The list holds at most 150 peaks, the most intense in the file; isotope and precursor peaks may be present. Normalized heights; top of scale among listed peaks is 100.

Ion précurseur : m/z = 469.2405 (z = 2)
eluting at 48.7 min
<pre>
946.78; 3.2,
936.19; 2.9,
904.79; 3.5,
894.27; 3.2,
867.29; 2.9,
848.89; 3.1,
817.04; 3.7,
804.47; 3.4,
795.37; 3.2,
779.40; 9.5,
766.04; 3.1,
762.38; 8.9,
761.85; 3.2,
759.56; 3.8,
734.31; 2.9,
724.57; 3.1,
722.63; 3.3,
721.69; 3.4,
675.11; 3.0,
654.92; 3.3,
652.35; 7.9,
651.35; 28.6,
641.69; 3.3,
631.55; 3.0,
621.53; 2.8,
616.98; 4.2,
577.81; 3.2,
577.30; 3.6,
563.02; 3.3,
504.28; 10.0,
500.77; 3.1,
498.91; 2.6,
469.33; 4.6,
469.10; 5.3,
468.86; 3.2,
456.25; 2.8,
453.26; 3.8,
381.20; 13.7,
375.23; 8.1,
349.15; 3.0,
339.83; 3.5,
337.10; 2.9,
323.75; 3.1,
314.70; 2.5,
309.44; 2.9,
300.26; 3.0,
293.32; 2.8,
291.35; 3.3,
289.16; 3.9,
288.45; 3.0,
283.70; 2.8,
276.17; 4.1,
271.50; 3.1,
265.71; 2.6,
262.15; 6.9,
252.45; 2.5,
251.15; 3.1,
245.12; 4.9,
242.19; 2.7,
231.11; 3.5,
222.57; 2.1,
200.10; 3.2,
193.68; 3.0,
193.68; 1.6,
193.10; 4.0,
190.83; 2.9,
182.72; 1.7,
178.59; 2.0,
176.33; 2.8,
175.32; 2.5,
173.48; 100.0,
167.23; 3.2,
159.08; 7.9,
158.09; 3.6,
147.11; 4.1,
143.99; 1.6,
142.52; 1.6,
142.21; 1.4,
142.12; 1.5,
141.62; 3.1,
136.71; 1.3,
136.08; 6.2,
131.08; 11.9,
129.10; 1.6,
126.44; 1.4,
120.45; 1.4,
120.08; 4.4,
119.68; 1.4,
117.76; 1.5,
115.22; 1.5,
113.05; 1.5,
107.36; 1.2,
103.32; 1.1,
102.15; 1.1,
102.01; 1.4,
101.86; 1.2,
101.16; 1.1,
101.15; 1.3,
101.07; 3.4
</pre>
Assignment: SAQFELSR, 99%
Mods: none
Elemental formula: C40H64N12O14
Calculated mass: 936.4665 Da
Source protein: CBM20 domain-containing protein (CHLRE_09g415600v5, A0A2K3DFZ3)
Position in protein: 252-259
Neutral mass: 936.466 Da
Order not shown by the fragments: S1-A2, S7-R8
Peak labels: 651.35 (y5) | 381.20 (y6-H2O++) | 131.08 (a2) | 504.28 (y4) | 779.40 (y6) | 762.38 (y6-NH3) | 375.23 (y3) | 159.08 (b2) | 652.35 (y5 isotope) | 262.15 (y2) | 245.12 (y2-NH3) | 120.08 (imm(F)) | 158.09 (y1-NH3) | 101.07 (imm(Q))

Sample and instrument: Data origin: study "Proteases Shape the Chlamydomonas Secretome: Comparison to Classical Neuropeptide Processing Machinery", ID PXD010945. Source species: Chlamydomonas reinhardtii. Sample details: material: soluble secretome of mating gametes; extract: SDS-PAGE gel slice, tryptic digest. Enzymatic digestion was performed using trypsin. The mass spectrometer used was Orbitrap Fusion, with HCD as the fragmentation method.